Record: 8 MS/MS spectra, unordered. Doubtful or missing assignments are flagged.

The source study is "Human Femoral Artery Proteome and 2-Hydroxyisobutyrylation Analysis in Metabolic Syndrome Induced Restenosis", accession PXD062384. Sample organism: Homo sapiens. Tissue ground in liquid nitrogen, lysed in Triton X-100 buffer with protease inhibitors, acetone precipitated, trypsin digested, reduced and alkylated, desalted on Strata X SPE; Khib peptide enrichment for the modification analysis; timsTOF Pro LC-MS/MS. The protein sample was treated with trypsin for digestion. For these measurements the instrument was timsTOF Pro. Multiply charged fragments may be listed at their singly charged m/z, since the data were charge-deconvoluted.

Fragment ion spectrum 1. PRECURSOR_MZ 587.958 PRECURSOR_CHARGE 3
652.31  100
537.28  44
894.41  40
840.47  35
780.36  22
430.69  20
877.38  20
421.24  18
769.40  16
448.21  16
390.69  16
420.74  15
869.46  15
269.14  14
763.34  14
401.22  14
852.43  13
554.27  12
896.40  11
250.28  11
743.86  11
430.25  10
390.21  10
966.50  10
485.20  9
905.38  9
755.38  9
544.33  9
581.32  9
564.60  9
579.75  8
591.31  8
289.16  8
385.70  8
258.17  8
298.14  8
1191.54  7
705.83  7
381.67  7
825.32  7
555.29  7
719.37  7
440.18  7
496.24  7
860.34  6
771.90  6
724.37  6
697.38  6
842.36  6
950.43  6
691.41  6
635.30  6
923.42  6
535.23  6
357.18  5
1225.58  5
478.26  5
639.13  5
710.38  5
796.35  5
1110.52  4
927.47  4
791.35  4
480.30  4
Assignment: MKGLID(-18.01)EVNQDFTNR [likely]; alternatively MKGLIDE(-18.01)VNQDFTNR [unlikely]
Positional isomers that this scan does not fully resolve.
Annotation under the best match:
652.31  100 [y5]
537.28  44 [y4]
894.41  40 [y7]
840.47  35 [n/a]
780.36  22 [y6]
430.69  20 [n/a]
877.38  20 [y7-17]
421.24  18 [n/a]
769.40  16 [b7]
448.21  16 [n/a]
390.69  16 [y6(2+)]
420.74  15 [n/a]
869.46  15 [n/a]
269.14  14 [y4(2+)]
763.34  14 [y6-17]
401.22  14 [n/a]
852.43  13 [n/a]
554.27  12 [n/a]
896.40  11 [n/a]
250.28  11 [n/a]
743.86  11 [n/a]
430.25  10 [b4]
390.21  10 [y3]
966.50  10 [n/a]
485.20  9 [n/a]
905.38  9 [n/a]
755.38  9 [n/a]
544.33  9 [n/a]
581.32  9 [n/a]
564.60  9 [n/a]
579.75  8 [n/a]
591.31  8 [n/a]
289.16  8 [y2]
385.70  8 [n/a]
258.17  8 [n/a]
298.14  8 [n/a]
1191.54  7 [n/a]
705.83  7 [n/a]
381.67  7 [y6-18(2+)]
825.32  7 [n/a]
555.29  7 [n/a]
719.37  7 [n/a]
440.18  7 [internal D(-18.01)EVN]
496.24  7 [n/a]
860.34  6 [n/a]
771.90  6 [n/a]
724.37  6 [n/a]
697.38  6 [n/a]
842.36  6 [n/a]
950.43  6 [n/a]
691.41  6 [n/a]
635.30  6 [n/a]
923.42  6 [n/a]
535.23  6 [n/a]
357.18  5 [n/a]
1225.58  5 [b11]
478.26  5 [n/a]
639.13  5 [n/a]
710.38  5 [n/a]
796.35  5 [n/a]
1110.52  4 [n/a]
927.47  4 [n/a]
791.35  4 [n/a]
480.30  4 [n/a]

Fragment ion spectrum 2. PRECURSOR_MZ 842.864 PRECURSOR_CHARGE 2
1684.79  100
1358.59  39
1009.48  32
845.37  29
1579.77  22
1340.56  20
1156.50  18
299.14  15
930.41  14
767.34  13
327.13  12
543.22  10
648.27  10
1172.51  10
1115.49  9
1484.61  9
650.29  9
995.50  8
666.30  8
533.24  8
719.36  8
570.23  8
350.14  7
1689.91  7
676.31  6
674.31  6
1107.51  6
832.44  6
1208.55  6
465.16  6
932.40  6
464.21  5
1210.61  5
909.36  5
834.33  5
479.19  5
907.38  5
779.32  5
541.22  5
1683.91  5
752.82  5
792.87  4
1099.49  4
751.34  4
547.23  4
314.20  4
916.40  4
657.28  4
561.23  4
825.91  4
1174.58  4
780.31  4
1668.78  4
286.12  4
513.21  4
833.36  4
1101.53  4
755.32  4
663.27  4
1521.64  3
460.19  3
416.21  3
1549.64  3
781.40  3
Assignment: YYWGGQYTW(+15.99)DMAK [unlikely]; alternatively YYWGGQYTWDM(+15.99)AK [unlikely]
Positional isomers that this scan does not fully resolve.
Annotation under the best match:
1684.79  100 [n/a]
1358.59  39 [y11]
1009.48  32 [n/a]
845.37  29 [n/a]
1579.77  22 [n/a]
1340.56  20 [y11-18]
1156.50  18 [n/a]
299.14  15 [a2]
930.41  14 [y7]
767.34  13 [y6]
327.13  12 [b2]
543.22  10 [n/a]
648.27  10 [y5-18]
1172.51  10 [y10]
1115.49  9 [y9]
1484.61  9 [n/a]
650.29  9 [n/a]
995.50  8 [n/a]
666.30  8 [y5]
533.24  8 [n/a]
719.36  8 [n/a]
570.23  8 [b4]
350.14  7 [n/a]
1689.91  7 [n/a]
676.31  6 [n/a]
674.31  6 [n/a]
1107.51  6 [n/a]
832.44  6 [n/a]
1208.55  6 [n/a]
465.16  6 [n/a]
932.40  6 [n/a]
464.21  5 [y4]
1210.61  5 [n/a]
909.36  5 [n/a]
834.33  5 [n/a]
479.19  5 [n/a]
907.38  5 [n/a]
779.32  5 [n/a]
541.22  5 [n/a]
1683.91  5 [n/a]
752.82  5 [y12-17(2+)]
792.87  4 [n/a]
1099.49  4 [n/a]
751.34  4 [n/a]
547.23  4 [n/a]
314.20  4 [n/a]
916.40  4 [n/a]
657.28  4 [n/a]
561.23  4 [n/a]
825.91  4 [n/a]
1174.58  4 [n/a]
780.31  4 [n/a]
1668.78  4 [n/a]
286.12  4 [n/a]
513.21  4 [b3]
833.36  4 [n/a]
1101.53  4 [n/a]
755.32  4 [b6]
663.27  4 [n/a]
1521.64  3 [y12]
460.19  3 [n/a]
416.21  3 [n/a]
1549.64  3 [n/a]
781.40  3 [n/a]

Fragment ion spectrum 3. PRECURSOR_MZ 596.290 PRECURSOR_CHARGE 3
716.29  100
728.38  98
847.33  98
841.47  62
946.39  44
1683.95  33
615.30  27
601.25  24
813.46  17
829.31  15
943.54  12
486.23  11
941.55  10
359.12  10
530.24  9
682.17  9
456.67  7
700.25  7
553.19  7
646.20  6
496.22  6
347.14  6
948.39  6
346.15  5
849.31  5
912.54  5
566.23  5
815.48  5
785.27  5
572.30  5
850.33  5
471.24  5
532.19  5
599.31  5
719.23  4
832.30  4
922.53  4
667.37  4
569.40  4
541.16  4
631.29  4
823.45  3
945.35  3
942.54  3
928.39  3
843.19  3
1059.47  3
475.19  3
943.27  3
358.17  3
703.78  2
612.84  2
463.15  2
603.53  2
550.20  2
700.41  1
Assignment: KLEDEILVMDDQN(-17.03)NK [unlikely]; alternatively KLEDEILVMDDQNN(-17.03)K [unlikely]; alternatively KLEDEILVMDDQ(-17.03)NNK [unlikely]
Positional isomers that this scan does not fully resolve.
Annotation under the best match:
716.29  100 [y6]
728.38  98 [b6]
847.33  98 [y7]
841.47  62 [b7]
946.39  44 [y8]
1683.95  33 [n/a]
615.30  27 [b5]
601.25  24 [y5]
813.46  17 [n/a]
829.31  15 [y7-18]
943.54  12 [n/a]
486.23  11 [y4]
941.55  10 [n/a]
359.12  10 [internal DDQ]
530.24  9 [y9(2+)]
682.17  9 [n/a]
456.67  7 [n/a]
700.25  7 [n/a]
553.19  7 [n/a]
646.20  6 [n/a]
496.22  6 [n/a]
347.14  6 [n/a]
948.39  6 [n/a]
346.15  5 [internal VMD]
849.31  5 [n/a]
912.54  5 [n/a]
566.23  5 [n/a]
815.48  5 [n/a]
785.27  5 [n/a]
572.30  5 [n/a]
850.33  5 [n/a]
471.24  5 [internal DEIL]
532.19  5 [n/a]
599.31  5 [n/a]
719.23  4 [n/a]
832.30  4 [n/a]
922.53  4 [b8-18]
667.37  4 [n/a]
569.40  4 [n/a]
541.16  4 [n/a]
631.29  4 [n/a]
823.45  3 [b7-18]
945.35  3 [n/a]
942.54  3 [n/a]
928.39  3 [y8-18]
843.19  3 [n/a]
1059.47  3 [y9]
475.19  3 [n/a]
943.27  3 [n/a]
358.17  3 [y3]
703.78  2 [n/a]
612.84  2 [n/a]
463.15  2 [n/a]
603.53  2 [n/a]
550.20  2 [n/a]
700.41  1 [n/a]

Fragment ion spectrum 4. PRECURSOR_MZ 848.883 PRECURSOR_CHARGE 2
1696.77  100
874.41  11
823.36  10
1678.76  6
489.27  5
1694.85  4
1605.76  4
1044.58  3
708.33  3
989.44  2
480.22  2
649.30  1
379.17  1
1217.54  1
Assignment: (+26.02)-HSQTIDDPQC(+57.02)PSGTK [unlikely]
Annotation:
1696.77  100 [precursor]
874.41  11 [y8]
823.36  10 [b7]
1678.76  6 [n/a]
489.27  5 [y5]
1694.85  4 [n/a]
1605.76  4 [n/a]
1044.58  3 [n/a]
708.33  3 [b6]
989.44  2 [y9]
480.22  2 [b4]
649.30  1 [y6]
379.17  1 [b3]
1217.54  1 [y11]

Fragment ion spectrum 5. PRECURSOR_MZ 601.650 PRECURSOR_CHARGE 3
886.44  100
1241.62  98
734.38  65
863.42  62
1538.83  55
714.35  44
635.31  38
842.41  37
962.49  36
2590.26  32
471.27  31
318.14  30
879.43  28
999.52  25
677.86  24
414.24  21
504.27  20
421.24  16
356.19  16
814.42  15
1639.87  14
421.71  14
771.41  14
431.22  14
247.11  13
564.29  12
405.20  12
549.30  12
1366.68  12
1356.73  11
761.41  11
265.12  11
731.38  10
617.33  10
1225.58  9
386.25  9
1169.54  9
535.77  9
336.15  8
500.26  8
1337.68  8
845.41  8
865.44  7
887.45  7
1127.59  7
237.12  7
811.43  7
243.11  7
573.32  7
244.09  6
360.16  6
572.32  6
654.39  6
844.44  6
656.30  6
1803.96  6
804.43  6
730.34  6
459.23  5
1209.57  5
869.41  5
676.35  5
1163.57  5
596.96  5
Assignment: YTAILNQIP(+15.99)SHSSSIR [possible]; alternatively YTAILNQIPSH(+15.99)SSSIR [unlikely]
Positional isomers that this scan does not fully resolve.
Annotation under the best match:
886.44  100 [y8]
1241.62  98 [y11]
734.38  65 [n/a]
863.42  62 [n/a]
1538.83  55 [y14]
714.35  44 [n/a]
635.31  38 [n/a]
842.41  37 [n/a]
962.49  36 [n/a]
2590.26  32 [n/a]
471.27  31 [n/a]
318.14  30 [b3-18]
879.43  28 [n/a]
999.52  25 [y9]
677.86  24 [y12(2+)]
414.24  21 [n/a]
504.27  20 [n/a]
421.24  16 [n/a]
356.19  16 [internal LNQ]
814.42  15 [n/a]
1639.87  14 [y15]
421.71  14 [n/a]
771.41  14 [n/a]
431.22  14 [n/a]
247.11  13 [b2-18]
564.29  12 [y10(2+)]
405.20  12 [n/a]
549.30  12 [y5]
1366.68  12 [n/a]
1356.73  11 [n/a]
761.41  11 [y14-17(2+)]
265.12  11 [b2]
731.38  10 [n/a]
617.33  10 [n/a]
1225.58  9 [n/a]
386.25  9 [n/a]
1169.54  9 [n/a]
535.77  9 [n/a]
336.15  8 [b3]
500.26  8 [y9(2+)]
1337.68  8 [y12-17]
845.41  8 [n/a]
865.44  7 [n/a]
887.45  7 [n/a]
1127.59  7 [y10]
237.12  7 [a2]
811.43  7 [y15-18(2+)]
243.11  7 [n/a]
573.32  7 [n/a]
244.09  6 [n/a]
360.16  6 [n/a]
572.32  6 [n/a]
654.39  6 [n/a]
844.44  6 [n/a]
656.30  6 [n/a]
1803.96  6 [n/a]
804.43  6 [b7]
730.34  6 [n/a]
459.23  5 [n/a]
1209.57  5 [n/a]
869.41  5 [y8-17]
676.35  5 [n/a]
1163.57  5 [n/a]
596.96  5 [n/a]

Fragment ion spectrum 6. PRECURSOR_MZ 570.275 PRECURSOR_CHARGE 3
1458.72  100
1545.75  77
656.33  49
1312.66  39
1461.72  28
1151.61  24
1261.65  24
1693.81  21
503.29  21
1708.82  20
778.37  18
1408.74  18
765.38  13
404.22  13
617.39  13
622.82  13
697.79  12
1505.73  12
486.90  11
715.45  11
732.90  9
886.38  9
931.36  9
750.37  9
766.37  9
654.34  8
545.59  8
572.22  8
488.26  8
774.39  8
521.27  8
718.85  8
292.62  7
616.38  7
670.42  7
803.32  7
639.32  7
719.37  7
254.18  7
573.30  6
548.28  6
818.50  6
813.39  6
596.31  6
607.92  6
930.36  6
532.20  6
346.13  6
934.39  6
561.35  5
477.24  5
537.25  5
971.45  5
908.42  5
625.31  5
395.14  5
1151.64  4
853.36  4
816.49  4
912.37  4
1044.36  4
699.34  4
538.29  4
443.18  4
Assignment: YSFC(+57.02)TD(-18.01)HTVLVQTR [possible]; alternatively YSFC(+57.02)T(-18.01)DHTVLVQTR [possible]
Positional isomers that this scan does not fully resolve.
Annotation under the best match:
1458.72  100 [y12]
1545.75  77 [y13]
656.33  49 [y11(2+)]
1312.66  39 [n/a]
1461.72  28 [n/a]
1151.61  24 [y10]
1261.65  24 [n/a]
1693.81  21 [n/a]
503.29  21 [y4]
1708.82  20 [n/a]
778.37  18 [n/a]
1408.74  18 [n/a]
765.38  13 [n/a]
404.22  13 [y3]
617.39  13 [n/a]
622.82  13 [n/a]
697.79  12 [n/a]
1505.73  12 [n/a]
486.90  11 [n/a]
715.45  11 [y6]
732.90  9 [n/a]
886.38  9 [n/a]
931.36  9 [n/a]
750.37  9 [n/a]
766.37  9 [n/a]
654.34  8 [n/a]
545.59  8 [n/a]
572.22  8 [n/a]
488.26  8 [n/a]
774.39  8 [n/a]
521.27  8 [n/a]
718.85  8 [n/a]
292.62  7 [n/a]
616.38  7 [y5]
670.42  7 [n/a]
803.32  7 [n/a]
639.32  7 [n/a]
719.37  7 [n/a]
254.18  7 [n/a]
573.30  6 [n/a]
548.28  6 [n/a]
818.50  6 [n/a]
813.39  6 [n/a]
596.31  6 [n/a]
607.92  6 [n/a]
930.36  6 [n/a]
532.20  6 [n/a]
346.13  6 [n/a]
934.39  6 [n/a]
561.35  5 [n/a]
477.24  5 [n/a]
537.25  5 [n/a]
971.45  5 [n/a]
908.42  5 [n/a]
625.31  5 [n/a]
395.14  5 [internal SFC(+57.02)]
1151.64  4 [n/a]
853.36  4 [n/a]
816.49  4 [y7]
912.37  4 [n/a]
1044.36  4 [n/a]
699.34  4 [n/a]
538.29  4 [n/a]
443.18  4 [n/a]

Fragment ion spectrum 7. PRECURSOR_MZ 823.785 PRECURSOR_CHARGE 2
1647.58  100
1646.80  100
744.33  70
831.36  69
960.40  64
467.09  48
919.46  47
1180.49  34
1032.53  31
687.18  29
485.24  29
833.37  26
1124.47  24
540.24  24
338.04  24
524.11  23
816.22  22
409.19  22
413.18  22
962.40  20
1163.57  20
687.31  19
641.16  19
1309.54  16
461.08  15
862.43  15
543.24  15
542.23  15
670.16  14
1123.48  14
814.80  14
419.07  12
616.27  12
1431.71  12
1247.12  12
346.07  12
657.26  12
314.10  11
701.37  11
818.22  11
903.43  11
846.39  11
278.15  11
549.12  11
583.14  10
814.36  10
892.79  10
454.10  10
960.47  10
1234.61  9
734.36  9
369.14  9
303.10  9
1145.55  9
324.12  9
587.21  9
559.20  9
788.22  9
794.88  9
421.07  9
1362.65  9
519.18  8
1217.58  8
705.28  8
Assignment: C(+119.00)DEGYESGFMMMK [probable]
Annotation:
1647.58  100 [n/a]
1646.80  100 [n/a]
744.33  70 [y6]
831.36  69 [y7]
960.40  64 [y8]
467.09  48 [b3]
919.46  47 [n/a]
1180.49  34 [y10]
1032.53  31 [n/a]
687.18  29 [b5]
485.24  29 [n/a]
833.37  26 [n/a]
1124.47  24 [n/a]
540.24  24 [y4]
338.04  24 [b2]
524.11  23 [b4]
816.22  22 [b6]
409.19  22 [y3]
413.18  22 [n/a]
962.40  20 [n/a]
1163.57  20 [n/a]
687.31  19 [y5]
641.16  19 [n/a]
1309.54  16 [y11]
461.08  15 [n/a]
862.43  15 [n/a]
543.24  15 [n/a]
542.23  15 [n/a]
670.16  14 [n/a]
1123.48  14 [y9]
814.80  14 [n/a]
419.07  12 [n/a]
616.27  12 [n/a]
1431.71  12 [n/a]
1247.12  12 [n/a]
346.07  12 [n/a]
657.26  12 [n/a]
314.10  11 [n/a]
701.37  11 [n/a]
818.22  11 [n/a]
903.43  11 [n/a]
846.39  11 [n/a]
278.15  11 [y2]
549.12  11 [n/a]
583.14  10 [n/a]
814.36  10 [n/a]
892.79  10 [n/a]
454.10  10 [n/a]
960.47  10 [n/a]
1234.61  9 [n/a]
734.36  9 [n/a]
369.14  9 [n/a]
303.10  9 [n/a]
1145.55  9 [n/a]
324.12  9 [n/a]
587.21  9 [n/a]
559.20  9 [n/a]
788.22  9 [a6]
794.88  9 [n/a]
421.07  9 [n/a]
1362.65  9 [n/a]
519.18  8 [n/a]
1217.58  8 [n/a]
705.28  8 [n/a]

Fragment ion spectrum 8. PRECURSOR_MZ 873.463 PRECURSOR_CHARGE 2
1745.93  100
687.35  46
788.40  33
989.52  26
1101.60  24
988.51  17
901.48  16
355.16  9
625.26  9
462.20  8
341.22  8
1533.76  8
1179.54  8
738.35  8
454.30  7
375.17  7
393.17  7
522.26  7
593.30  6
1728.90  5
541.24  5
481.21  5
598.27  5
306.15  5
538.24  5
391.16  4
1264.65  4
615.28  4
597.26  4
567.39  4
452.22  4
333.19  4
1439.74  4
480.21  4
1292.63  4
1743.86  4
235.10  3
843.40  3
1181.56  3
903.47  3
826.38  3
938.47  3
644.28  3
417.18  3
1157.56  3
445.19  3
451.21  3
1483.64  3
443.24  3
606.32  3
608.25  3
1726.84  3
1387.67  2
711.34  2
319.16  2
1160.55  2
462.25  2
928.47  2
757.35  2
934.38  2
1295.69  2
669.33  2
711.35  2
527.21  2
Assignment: unassigned